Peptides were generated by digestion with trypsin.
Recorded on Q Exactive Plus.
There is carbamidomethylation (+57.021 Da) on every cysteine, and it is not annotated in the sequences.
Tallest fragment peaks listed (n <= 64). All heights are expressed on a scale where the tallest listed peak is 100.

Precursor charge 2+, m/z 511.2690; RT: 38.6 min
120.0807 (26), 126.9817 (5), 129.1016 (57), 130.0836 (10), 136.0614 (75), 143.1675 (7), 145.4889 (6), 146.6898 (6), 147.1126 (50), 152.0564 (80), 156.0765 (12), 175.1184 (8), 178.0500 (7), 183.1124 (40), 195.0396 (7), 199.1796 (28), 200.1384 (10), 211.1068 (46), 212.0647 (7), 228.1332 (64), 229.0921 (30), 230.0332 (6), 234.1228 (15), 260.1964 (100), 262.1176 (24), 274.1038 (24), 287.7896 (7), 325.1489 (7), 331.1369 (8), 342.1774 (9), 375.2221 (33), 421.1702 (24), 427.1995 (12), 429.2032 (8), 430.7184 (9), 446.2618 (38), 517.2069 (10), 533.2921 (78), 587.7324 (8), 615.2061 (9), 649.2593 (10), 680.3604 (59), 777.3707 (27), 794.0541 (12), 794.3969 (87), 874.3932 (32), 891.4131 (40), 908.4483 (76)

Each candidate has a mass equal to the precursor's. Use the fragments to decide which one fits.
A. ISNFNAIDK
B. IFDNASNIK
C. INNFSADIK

Best fit: C
b and y ions that find a matching peak: 4 for A, 3 for B and 10 for C.

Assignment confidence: confident
Fragment ions:
mz,ion
147.1126,y1 +K
260.1964,y2 +I
375.2221,y3 +D
446.2618,y4 +A
533.2921,y5 +S
680.3604,y6 +F
794.3969,y7 +N
908.4483,y8 +N
228.1332,b2 +IN
342.1774,b3 +N
129.1016,y1-H2O
777.3707,y7-NH3
891.4131,y8-NH3
211.1068,b2-NH3
325.1489,b3-NH3
200.1384,a2
229.0921,int(NN)
234.1228,int(NF-CO)
262.1176,int(NF)
274.1038,int(SAD)
421.1702,int(FSAD)
120.0807,imm. F